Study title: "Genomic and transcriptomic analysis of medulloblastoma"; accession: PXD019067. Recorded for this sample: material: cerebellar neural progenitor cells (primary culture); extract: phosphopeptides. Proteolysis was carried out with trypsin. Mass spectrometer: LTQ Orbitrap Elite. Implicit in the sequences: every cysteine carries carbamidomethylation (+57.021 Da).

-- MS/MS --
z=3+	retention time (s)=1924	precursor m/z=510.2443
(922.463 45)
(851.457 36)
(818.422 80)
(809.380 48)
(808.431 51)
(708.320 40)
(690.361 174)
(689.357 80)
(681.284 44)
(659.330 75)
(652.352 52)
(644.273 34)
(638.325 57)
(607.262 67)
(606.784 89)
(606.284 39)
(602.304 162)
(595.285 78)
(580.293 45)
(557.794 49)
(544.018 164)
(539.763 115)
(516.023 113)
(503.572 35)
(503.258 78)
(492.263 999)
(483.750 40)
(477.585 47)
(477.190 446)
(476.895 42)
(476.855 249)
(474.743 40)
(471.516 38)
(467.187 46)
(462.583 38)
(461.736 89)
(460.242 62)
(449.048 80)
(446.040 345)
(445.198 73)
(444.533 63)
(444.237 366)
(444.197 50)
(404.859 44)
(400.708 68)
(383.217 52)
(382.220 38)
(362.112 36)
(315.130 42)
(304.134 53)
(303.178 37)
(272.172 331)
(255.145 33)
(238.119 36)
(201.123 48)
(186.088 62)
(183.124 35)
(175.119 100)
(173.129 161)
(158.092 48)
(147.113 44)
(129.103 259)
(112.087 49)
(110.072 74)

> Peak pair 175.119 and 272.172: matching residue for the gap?
The step is 97.053; proline (P) has residue mass 97.053 and matches it.

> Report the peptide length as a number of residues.
A total of 13 residues.

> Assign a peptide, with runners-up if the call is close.
LKDEHGLEPAS[+79.9663]PR
Confidence: 99%

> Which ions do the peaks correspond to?
175.119 y1, 272.172 y2, 607.262 y5, 304.134 y5++, 644.273 y11++, 708.320 y12++, 922.463 b8, 461.736 b8++, 158.092 y1-NH3, 255.145 y2-NH3, 638.325 y6-H3PO4, 808.431 y8-H3PO4, 445.198 y8-NH3++, 595.285 y11-H3PO4++, 659.330 y12-H3PO4++, 606.284 b5-NH3, 580.293 b11-H3PO4++, 477.585 prec-H3PO4+++, 110.072 imm(H), 112.087 imm(R-NH3)

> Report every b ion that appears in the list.
b8.